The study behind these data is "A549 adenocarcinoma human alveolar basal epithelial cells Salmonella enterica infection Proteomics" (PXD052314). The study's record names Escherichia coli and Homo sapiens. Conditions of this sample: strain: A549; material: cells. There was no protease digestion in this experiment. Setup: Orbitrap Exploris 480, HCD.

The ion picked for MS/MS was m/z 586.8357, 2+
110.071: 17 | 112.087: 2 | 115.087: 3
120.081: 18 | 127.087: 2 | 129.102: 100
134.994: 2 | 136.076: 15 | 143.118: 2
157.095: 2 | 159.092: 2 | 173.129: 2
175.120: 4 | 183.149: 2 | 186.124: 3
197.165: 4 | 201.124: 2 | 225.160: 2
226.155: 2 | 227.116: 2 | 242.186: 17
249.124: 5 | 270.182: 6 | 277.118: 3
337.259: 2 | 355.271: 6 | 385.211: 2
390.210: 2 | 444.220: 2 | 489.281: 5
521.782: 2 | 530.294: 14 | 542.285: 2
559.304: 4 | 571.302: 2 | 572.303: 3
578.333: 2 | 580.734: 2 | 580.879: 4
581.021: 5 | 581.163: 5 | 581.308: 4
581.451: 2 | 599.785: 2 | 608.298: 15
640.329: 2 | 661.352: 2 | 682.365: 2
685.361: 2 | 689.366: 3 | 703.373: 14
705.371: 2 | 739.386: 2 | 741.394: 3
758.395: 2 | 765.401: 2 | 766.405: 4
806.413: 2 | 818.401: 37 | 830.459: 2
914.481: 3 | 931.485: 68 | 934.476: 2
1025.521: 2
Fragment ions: 175.120 y1 +R | 390.210 y3 +NT | 489.281 y4 +V | 703.373 y6 +DV | 818.401 y7 +D | 931.485 y8 +I | 530.294 y9^2 +K | 242.186 b2 +LK | 355.271 b3 +I | 685.361 y6-18 | 521.782 y9-17^2 | 225.160 b2-17 | 337.259 b3-18 | 112.087 imm(R-17)
Candidates, best first:
  LKIDDVVNTR - 99%
Chemical formula: C50H89N15O17 | Mass error: +0.6 ppm | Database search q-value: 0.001 | Observed mass: 1171.657 Da